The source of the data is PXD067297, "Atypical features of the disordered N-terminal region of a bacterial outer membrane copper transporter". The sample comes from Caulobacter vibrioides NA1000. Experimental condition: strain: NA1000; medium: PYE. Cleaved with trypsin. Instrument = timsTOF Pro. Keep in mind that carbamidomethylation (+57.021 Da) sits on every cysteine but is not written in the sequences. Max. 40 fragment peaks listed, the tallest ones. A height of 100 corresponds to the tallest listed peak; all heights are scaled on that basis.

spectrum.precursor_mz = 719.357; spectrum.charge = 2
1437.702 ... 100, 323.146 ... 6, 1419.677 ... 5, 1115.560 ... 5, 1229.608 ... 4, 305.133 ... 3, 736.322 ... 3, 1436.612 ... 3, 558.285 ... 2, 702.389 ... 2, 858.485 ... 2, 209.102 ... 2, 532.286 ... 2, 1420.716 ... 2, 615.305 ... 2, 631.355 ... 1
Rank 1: HANPCGVAVGATQR
Confidence: probable
Elemental formula: C58H96N22O19S
Monoisotopic mass: 1436.6943 Da
Share of listed intensity explained: 93%
Backbone bonds with an ion: 6 of 13
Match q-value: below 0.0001
Explained peaks: 532.286 y5 | 631.355 y6 | 702.389 y7 | 858.485 y9 | 1115.560 y11 | 558.285 y11^2 | 1229.608 y12 | 615.305 y12^2 | 209.102 b2 | 323.146 b3 | 736.322 b7 | 305.133 b3-H2O | 1437.702 p